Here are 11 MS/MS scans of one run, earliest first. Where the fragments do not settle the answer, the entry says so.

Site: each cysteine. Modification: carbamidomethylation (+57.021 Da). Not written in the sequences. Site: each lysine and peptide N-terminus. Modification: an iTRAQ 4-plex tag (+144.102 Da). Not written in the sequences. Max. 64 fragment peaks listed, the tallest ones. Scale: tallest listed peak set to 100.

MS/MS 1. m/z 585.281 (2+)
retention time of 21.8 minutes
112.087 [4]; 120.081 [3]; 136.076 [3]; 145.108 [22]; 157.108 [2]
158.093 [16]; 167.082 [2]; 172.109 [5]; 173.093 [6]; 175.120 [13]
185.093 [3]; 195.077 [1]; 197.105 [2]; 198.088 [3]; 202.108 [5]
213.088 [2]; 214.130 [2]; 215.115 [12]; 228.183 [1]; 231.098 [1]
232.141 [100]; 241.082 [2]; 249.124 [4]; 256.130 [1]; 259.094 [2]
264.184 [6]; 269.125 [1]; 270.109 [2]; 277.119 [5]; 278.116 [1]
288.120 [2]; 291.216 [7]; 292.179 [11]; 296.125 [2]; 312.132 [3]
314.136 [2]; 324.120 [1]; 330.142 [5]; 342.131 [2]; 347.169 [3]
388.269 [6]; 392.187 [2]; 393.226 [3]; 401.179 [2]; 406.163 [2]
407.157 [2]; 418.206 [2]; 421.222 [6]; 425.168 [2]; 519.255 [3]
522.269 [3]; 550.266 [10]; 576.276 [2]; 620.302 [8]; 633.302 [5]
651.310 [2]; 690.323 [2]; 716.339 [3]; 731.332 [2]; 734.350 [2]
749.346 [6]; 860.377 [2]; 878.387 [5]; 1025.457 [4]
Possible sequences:
1) FEETTADGR (prob. 99%)
PTMs: only the fixed ones; Chemical formula: C46[13C]3H76N13[15N]O19; Monoisotopic mass: 1168.5482 Da; Intensity explained: 78%
Ion assignments:
* 175.120 = y1
* 232.141 = y2
* 347.169 = y3
* 418.206 = y4
* 519.255 = y5
* 620.302 = y6
* 749.346 = y7
* 878.387 = y8
* 292.179 = b1
* 421.222 = b2
* 550.266 = b3
* 651.310 = b4
* 157.108 = y1-H2O
* 158.093 = y1-NH3
* 214.130 = y2-H2O
* 215.115 = y2-NH3
* 330.142 = y3-NH3
* 401.179 = y4-NH3
* 731.332 = y7-H2O
* 860.377 = y8-H2O
* 633.302 = b4-H2O
* 734.350 = b5-H2O
* 264.184 = a1
* 393.226 = a2
* 522.269 = a3
* 576.276 = precursor-H2O++
* 173.093 = TA internal
* 213.088 = ET-H2O internal
* 231.098 = ET internal
* 241.082 = EE-H2O internal
* 259.094 = EE internal
* 270.109 = TAD-H2O internal
* 288.120 = TAD internal
* 112.087 = imm R-NH3
* 120.081 = imm F
* 145.108 = tag ion

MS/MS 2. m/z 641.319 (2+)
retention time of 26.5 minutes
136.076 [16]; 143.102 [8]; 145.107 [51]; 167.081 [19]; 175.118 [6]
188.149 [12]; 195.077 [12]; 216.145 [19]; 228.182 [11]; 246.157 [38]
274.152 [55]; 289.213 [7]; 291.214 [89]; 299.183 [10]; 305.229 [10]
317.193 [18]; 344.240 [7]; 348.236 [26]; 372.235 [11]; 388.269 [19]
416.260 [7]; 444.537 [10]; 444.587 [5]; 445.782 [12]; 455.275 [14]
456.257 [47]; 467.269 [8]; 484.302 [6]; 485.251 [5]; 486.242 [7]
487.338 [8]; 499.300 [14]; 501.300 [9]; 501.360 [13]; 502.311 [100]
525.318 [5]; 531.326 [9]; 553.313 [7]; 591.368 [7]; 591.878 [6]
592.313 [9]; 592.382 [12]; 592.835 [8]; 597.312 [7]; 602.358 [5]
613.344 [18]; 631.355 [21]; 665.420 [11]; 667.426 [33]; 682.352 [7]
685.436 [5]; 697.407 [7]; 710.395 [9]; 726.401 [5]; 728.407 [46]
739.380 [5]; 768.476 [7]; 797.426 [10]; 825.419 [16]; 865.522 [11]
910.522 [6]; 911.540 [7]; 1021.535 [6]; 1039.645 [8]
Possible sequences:
1) ELS(+79.97)PEGPGK (prob. 99%)
PTMs: phosphorylation on S3; Chemical formula: C47[13C]6H89N12[15N]2O20P; Monoisotopic mass: 1280.6257 Da; Intensity explained: 47%
Ion assignments:
* 291.214 = y1
* 348.236 = y2
* 502.311 = y4
* 631.355 = y5
* 728.407 = y6
* 274.152 = b1
* 484.302 = y4-H2O
* 613.344 = y5-H2O
* 710.395 = y6-H2O
* 797.426 = y7-H3PO4
* 456.257 = b3-H3PO4
* 553.313 = b4-H3PO4
* 682.352 = b5-H3PO4
* 739.380 = b6-H3PO4
* 246.157 = a1

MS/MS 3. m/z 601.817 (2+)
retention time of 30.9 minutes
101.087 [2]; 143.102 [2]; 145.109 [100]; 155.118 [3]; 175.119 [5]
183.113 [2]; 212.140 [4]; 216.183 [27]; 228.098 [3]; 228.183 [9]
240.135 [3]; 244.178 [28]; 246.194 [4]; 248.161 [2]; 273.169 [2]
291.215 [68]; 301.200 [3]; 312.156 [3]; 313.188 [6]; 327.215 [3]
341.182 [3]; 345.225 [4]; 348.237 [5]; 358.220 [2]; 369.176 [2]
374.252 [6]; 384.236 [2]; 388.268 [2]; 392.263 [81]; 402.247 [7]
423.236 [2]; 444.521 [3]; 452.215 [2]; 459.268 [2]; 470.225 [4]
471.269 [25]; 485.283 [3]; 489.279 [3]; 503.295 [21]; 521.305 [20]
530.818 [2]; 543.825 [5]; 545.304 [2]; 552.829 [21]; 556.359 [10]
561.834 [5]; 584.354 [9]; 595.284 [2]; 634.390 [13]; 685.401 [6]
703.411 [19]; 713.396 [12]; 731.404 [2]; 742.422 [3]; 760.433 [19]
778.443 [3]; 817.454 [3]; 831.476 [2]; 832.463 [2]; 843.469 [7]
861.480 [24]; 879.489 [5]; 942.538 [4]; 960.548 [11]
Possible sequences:
1) VTGS(+79.97)LETK (prob. 99%)
PTMs: phosphorylation on S4; Chemical formula: C43[13C]6H88N11[15N]2O19P; Monoisotopic mass: 1201.6199 Da; Intensity explained: 76%
Ion assignments:
* 291.215 = y1
* 392.263 = y2
* 521.305 = y3
* 634.390 = y4
* 244.178 = b1
* 345.225 = b2
* 402.247 = b3
* 503.295 = y3-H2O
* 703.411 = y5-H3PO4
* 760.433 = y6-H3PO4
* 861.480 = y7-H3PO4
* 327.215 = b2-H2O
* 384.236 = b3-H2O
* 471.269 = b4-H3PO4
* 584.354 = b5-H3PO4
* 713.396 = b6-H3PO4
* 216.183 = a1
* 374.252 = a3
* 552.829 = precursor-H3PO4++
* 145.109 = tag ion

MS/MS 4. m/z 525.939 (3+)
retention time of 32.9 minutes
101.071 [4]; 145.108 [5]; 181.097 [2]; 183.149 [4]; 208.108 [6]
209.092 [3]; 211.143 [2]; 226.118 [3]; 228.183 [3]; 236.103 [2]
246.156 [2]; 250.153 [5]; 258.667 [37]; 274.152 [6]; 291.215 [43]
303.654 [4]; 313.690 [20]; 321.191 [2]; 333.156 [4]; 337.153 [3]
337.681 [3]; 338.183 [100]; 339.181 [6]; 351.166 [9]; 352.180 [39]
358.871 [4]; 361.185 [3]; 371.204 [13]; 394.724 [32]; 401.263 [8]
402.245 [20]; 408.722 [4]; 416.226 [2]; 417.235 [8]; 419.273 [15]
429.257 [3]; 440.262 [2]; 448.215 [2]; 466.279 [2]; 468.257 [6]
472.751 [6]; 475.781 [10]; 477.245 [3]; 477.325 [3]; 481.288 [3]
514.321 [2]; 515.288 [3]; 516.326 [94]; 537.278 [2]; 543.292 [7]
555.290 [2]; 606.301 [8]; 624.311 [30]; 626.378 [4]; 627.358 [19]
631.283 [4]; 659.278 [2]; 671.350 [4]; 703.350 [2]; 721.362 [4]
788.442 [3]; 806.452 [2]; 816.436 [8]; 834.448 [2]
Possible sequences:
1) EPPSS(+79.97)PLQPQK (prob. 98%)
PTMs: phosphorylation on S5; Chemical formula: C61[13C]6H111N16[15N]2O23P; Monoisotopic mass: 1574.7949 Da; Intensity explained: 50%
Ion assignments:
* 291.215 = y1
* 419.273 = y2
* 516.326 = y3
* 258.667 = y3++
* 274.152 = b1
* 371.204 = b2
* 468.257 = b3
* 555.290 = b4
* 401.263 = y2-H2O
* 402.245 = y2-NH3
* 250.153 = y3-NH3++
* 626.378 = y4-H2O
* 627.358 = y4-NH3
* 537.278 = b4-H2O
* 624.311 = b5-H3PO4
* 721.362 = b6-H3PO4
* 834.448 = b7-H3PO4
* 246.156 = a1
* 440.262 = a3
* 183.149 = PL-CO internal
* 211.143 = PL internal
* 226.118 = QP internal
* 659.278 = PPSS(+79.97)PL internal
* 101.071 = imm Q
* 145.108 = tag ion

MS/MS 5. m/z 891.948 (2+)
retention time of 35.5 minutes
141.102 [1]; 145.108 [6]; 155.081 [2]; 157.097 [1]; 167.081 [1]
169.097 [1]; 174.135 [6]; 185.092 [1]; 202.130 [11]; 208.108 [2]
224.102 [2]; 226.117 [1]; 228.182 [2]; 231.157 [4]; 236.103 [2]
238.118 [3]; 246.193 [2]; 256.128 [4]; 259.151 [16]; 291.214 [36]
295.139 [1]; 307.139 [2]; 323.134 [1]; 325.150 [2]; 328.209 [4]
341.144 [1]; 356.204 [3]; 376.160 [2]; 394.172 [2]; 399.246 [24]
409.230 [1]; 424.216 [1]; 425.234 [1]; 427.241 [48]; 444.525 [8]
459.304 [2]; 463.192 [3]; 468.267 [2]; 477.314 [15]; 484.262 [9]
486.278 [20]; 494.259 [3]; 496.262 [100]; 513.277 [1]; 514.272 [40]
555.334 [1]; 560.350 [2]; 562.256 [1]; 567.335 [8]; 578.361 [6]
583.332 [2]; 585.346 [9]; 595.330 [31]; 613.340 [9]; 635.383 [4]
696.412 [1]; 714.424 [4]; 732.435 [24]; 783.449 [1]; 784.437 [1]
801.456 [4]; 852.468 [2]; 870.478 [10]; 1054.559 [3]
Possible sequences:
1) GGPASVPSSS(+79.97)PGTSVK (prob. 75%)
2) GGPASVPSS(+79.97)SPGTSVK (prob. 10%)
3) GGPASVPS(+79.97)SSPGTSVK (prob. 10%)
Ion assignments (best match):
* 291.214 = y1
* 477.314 = y3
* 578.361 = y4
* 635.383 = y5
* 732.435 = y6
* 202.130 = b1
* 259.151 = b2
* 356.204 = b3
* 427.241 = b4
* 514.272 = b5
* 613.340 = b6
* 459.304 = y3-H2O
* 560.350 = y4-H2O
* 714.424 = y6-H2O
* 801.456 = y7-H3PO4
* 409.230 = b4-H2O
* 496.262 = b5-H2O
* 595.330 = b6-H2O
* 174.135 = a1
* 231.157 = a2
* 328.209 = a3
* 399.246 = a4
* 486.278 = a5
* 585.346 = a6
* 141.102 = PA-CO internal
* 155.081 = GP internal
* 157.097 = PS-CO internal
* 167.081 = PS-H2O internal
* 169.097 = PA internal
* 185.092 = PS internal
* 226.117 = GPA internal
* 238.118 = PAS-H2O internal
* 256.128 = PAS internal
* 145.108 = tag ion

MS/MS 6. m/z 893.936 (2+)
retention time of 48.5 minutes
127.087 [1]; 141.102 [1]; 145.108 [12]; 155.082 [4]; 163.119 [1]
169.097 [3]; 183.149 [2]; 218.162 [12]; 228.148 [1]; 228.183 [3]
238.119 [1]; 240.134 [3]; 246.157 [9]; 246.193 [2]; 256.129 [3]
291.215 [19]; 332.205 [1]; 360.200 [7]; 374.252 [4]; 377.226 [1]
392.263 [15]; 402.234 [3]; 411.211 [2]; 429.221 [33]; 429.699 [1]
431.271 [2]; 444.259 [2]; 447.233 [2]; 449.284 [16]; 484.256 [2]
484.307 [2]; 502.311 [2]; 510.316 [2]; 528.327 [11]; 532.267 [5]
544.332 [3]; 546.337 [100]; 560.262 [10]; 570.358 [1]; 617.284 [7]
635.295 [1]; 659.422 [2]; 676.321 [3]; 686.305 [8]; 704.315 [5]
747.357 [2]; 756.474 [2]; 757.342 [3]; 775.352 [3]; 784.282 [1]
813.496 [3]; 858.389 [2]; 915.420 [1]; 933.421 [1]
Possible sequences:
1) TNS(+79.97)MGSATGPLPGTK (prob. 50%)
2) TNSMGS(+79.97)ATGPLPGTK (prob. 45%)
Ion assignments (best match):
* 291.215 = y1
* 392.263 = y2
* 449.284 = y3
* 546.337 = y4
* 659.422 = y5
* 756.474 = y6
* 813.496 = y7
* 246.157 = b1
* 360.200 = b2
* 374.252 = y2-H2O
* 431.271 = y3-H2O
* 528.327 = y4-H2O
* 429.221 = b3-H3PO4
* 560.262 = b4-H3PO4
* 617.284 = b5-H3PO4
* 704.315 = b6-H3PO4
* 784.282 = b6-H2O
* 775.352 = b7-H3PO4
* 933.421 = b9-H3PO4
* 218.162 = a1
* 332.205 = a2
* 127.087 = GP-CO internal
* 155.082 = GP internal
* 238.119 = TGP-H2O internal
* 256.129 = TGP internal
* 145.108 = tag ion

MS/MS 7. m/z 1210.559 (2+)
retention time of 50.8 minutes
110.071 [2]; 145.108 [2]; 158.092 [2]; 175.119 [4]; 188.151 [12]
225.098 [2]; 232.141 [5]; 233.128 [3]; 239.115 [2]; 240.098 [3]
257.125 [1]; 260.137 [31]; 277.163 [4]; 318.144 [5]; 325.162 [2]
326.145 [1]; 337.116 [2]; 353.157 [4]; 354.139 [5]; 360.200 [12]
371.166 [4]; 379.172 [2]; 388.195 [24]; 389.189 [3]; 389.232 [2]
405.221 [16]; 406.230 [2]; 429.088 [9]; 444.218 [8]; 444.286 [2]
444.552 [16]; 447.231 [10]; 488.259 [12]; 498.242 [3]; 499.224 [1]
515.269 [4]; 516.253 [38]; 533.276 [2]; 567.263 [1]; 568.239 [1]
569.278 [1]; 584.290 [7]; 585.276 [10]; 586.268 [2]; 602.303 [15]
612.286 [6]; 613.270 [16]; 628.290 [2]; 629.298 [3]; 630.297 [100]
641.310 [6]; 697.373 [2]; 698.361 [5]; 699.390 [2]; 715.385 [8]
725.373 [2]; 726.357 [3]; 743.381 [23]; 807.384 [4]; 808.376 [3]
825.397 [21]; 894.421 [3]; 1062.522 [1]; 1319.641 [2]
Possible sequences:
1) DQQNLPYGVTPAS(+79.97)PSGHSQGR (prob. 95%)
2) DQQNLPYGVT(+79.97)PASPSGHSQGR (prob. 5%)
PTMs: phosphorylation on S13; Chemical formula: C96[13C]3H155N31[15N]O37P; Monoisotopic mass: 2419.1040 Da; Intensity explained: 76%
Ion assignments (best match):
* 175.119 = y1
* 232.141 = y2
* 360.200 = y3
* 447.231 = y4
* 584.290 = y5
* 641.310 = y6
* 825.397 = y8
* 260.137 = b1
* 388.195 = b2
* 516.253 = b3
* 630.297 = b4
* 743.381 = b5
* 158.092 = y1-NH3
* 567.263 = y5-NH3
* 807.384 = y8-H2O
* 808.376 = y8-NH3
* 894.421 = y9-H3PO4
* 1319.641 = y14-H3PO4
* 371.166 = b2-NH3
* 498.242 = b3-H2O
* 499.224 = b3-NH3
* 612.286 = b4-H2O
* 613.270 = b4-NH3
* 725.373 = b5-H2O
* 726.357 = b5-NH3
* 488.259 = a3
* 602.303 = a4
* 715.385 = a5
* 225.098 = HS internal
* 257.125 = QQ internal
* 318.144 = PYG internal
* 353.157 = HSQ internal
* 379.172 = PSGH internal
* 110.071 = imm H
* 145.108 = tag ion

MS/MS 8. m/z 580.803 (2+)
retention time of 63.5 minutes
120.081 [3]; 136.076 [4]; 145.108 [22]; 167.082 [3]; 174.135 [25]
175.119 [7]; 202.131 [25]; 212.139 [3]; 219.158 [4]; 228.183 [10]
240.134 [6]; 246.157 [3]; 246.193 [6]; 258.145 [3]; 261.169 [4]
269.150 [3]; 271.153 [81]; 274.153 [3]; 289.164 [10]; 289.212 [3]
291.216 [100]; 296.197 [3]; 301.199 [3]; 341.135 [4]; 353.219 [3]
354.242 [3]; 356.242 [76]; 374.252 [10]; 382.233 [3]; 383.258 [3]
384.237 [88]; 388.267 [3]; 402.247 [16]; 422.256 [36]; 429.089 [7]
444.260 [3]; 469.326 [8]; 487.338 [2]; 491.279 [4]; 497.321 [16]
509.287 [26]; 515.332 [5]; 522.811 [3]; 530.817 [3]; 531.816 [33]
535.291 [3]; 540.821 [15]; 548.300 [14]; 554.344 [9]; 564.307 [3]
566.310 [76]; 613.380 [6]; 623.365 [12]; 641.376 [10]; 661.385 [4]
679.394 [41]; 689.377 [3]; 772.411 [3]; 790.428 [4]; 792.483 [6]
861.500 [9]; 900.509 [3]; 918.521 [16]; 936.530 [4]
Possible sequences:
1) GS(+79.97)LLGSMK (prob. 99%)
PTMs: phosphorylation on S2; Chemical formula: C41[13C]6H86N11[15N]2O16PS; Monoisotopic mass: 1159.5916 Da; Intensity explained: 67%
Ion assignments:
* 291.216 = y1
* 422.256 = y2
* 509.287 = y3
* 566.310 = y4
* 679.394 = y5
* 792.483 = y6
* 202.131 = b1
* 491.279 = y3-H2O
* 548.300 = y4-H2O
* 661.385 = y5-H2O
* 861.500 = y7-H3PO4
* 271.153 = b2-H3PO4
* 384.237 = b3-H3PO4
* 497.321 = b4-H3PO4
* 554.344 = b5-H3PO4
* 641.376 = b6-H3PO4
* 772.411 = b7-H3PO4
* 174.135 = a1
* 341.135 = a2
* 531.816 = precursor-H3PO4++
* 240.134 = LGS-H2O internal
* 258.145 = LGS internal

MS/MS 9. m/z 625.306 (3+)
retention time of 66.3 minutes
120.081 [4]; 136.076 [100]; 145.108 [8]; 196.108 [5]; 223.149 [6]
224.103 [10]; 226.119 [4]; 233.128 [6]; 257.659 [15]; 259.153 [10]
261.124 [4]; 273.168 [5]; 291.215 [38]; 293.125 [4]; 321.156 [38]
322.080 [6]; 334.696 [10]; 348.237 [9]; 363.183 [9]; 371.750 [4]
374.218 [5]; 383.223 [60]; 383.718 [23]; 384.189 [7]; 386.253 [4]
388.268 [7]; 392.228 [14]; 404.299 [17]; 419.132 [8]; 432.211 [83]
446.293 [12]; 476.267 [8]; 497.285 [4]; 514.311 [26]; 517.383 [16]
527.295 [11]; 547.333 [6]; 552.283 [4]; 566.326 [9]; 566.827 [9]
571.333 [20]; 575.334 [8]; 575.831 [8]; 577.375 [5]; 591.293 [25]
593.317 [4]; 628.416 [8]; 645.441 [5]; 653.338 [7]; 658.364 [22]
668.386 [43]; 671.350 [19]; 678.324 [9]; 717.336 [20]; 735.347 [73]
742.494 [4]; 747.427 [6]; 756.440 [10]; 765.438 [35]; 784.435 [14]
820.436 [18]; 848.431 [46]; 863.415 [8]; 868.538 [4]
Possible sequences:
1) AM(+15.99)LDSGIYPPGS(+79.97)PGK (prob. 99%)
PTMs: oxidation on M2 and phosphorylation on S12; Chemical formula: C74[13C]6H129N18[15N]2O27PS; Monoisotopic mass: 1872.8936 Da; Intensity explained: 71%
Ion assignments:
* 291.215 = y1
* 348.237 = y2
* 223.149 = y3++
* 863.415 = y7
* 432.211 = y7++
* 363.183 = b2
* 476.267 = b3
* 591.293 = b4
* 678.324 = b5
* 735.347 = b6
* 848.431 = b7
* 514.311 = y4-H3PO4
* 257.659 = y4-H3PO4++
* 571.333 = y5-H3PO4
* 668.386 = y6-H3PO4
* 334.696 = y6-H3PO4++
* 765.438 = y7-H3PO4
* 383.223 = y7-H3PO4++
* 593.317 = y11-H3PO4++
* 527.295 = b4-CH4SO
* 671.350 = b6-CH4SO
* 717.336 = b6-H2O
* 784.435 = b7-CH4SO
* 820.436 = a7
* 233.128 = YP-CO internal
* 261.124 = YP internal
* 322.080 = PGS(+79.97) internal
* 419.132 = PPGS(+79.97) internal
* 136.076 = imm Y
* 145.108 = tag ion

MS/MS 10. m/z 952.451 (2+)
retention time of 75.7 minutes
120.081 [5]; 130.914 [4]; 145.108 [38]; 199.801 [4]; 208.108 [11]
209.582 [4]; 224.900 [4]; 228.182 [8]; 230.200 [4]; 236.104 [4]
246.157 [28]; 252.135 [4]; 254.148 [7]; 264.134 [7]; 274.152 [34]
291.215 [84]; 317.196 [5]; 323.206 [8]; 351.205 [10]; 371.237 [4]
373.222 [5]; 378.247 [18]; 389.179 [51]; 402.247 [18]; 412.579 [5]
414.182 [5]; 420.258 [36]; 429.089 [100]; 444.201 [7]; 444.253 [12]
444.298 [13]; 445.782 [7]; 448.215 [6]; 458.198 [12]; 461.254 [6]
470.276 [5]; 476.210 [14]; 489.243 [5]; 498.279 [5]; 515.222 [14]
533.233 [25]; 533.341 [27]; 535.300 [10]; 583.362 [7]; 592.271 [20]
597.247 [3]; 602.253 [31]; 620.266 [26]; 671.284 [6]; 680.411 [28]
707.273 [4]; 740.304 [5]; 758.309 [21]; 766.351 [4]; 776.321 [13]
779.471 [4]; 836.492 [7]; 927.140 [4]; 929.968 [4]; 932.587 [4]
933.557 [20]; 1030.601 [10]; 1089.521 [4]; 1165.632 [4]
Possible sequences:
1) EDSGSSS(+79.97)PPGVFLEK (prob. 70%)
2) EDSGSS(+79.97)SPPGVFLEK (prob. 30%)
Ion assignments (best match):
* 291.215 = y1
* 420.258 = y2
* 533.341 = y3
* 680.411 = y4
* 779.471 = y5
* 836.492 = y6
* 933.557 = y7
* 1030.601 = y8
* 274.152 = b1
* 389.179 = b2
* 476.210 = b3
* 533.233 = b4
* 620.266 = b5
* 402.247 = y2-H2O
* 458.198 = b3-H2O
* 515.222 = b4-H2O
* 602.253 = b5-H2O
* 776.321 = b7-H3PO4
* 246.157 = a1
* 448.215 = a3
* 592.271 = a5
* 252.135 = PPG internal
* 254.148 = PGV internal
* 351.205 = PPGV internal
* 120.081 = imm F
* 145.108 = tag ion

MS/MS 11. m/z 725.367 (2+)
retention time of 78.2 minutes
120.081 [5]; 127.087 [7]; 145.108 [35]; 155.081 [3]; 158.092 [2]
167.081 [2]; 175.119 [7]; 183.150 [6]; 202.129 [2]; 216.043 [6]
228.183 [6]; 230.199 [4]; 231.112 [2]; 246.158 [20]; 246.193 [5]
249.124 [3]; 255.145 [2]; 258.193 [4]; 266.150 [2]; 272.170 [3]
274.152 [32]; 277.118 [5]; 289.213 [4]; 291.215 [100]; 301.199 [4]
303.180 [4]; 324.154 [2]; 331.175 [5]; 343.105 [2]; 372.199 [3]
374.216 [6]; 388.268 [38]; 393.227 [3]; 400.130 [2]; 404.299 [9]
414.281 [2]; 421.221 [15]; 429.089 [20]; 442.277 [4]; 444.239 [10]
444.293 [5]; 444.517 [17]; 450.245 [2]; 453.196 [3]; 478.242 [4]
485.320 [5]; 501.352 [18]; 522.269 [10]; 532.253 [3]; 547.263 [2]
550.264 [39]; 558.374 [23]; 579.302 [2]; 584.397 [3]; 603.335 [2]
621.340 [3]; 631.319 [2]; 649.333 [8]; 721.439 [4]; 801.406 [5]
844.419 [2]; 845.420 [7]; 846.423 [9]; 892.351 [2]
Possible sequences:
1) EFEVY(+79.97)GPIK (prob. 99%)
PTMs: phosphorylation on Y5; Chemical formula: C60[13C]6H101N12[15N]2O20P; Monoisotopic mass: 1448.7196 Da; Intensity explained: 62%
Ion assignments:
* 291.215 = y1
* 404.299 = y2
* 501.352 = y3
* 558.374 = y4
* 801.406 = y5
* 274.152 = b1
* 421.221 = b2
* 550.264 = b3
* 649.333 = b4
* 532.253 = b3-H2O
* 631.319 = b4-H2O
* 246.158 = a1
* 393.227 = a2
* 522.269 = a3
* 621.340 = a4
* 127.087 = GP-CO internal
* 155.081 = GP internal
* 249.124 = FE-CO internal
* 277.118 = FE internal
* 343.105 = VY(+79.97) internal
* 400.130 = VY(+79.97)G internal
* 120.081 = imm F
* 216.043 = imm Y(ph)
* 145.108 = tag ion

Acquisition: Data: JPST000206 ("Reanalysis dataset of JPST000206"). Sample origin: Homo sapiens. Quantitative phosphoproteomics comparing a metastatic clone of the colorectal cancer cell line HCT116 with its non-metastatic parent clone. Experimental condition: strain: HCT116; material: cells; extract: IMAC phosphopeptide enrichment; itraq mix: metastatic clone (116, 117) and non-metastatic parent clone (114, 115). Peptides were generated by digestion with trypsin. The data come from LTQ Orbitrap Velos.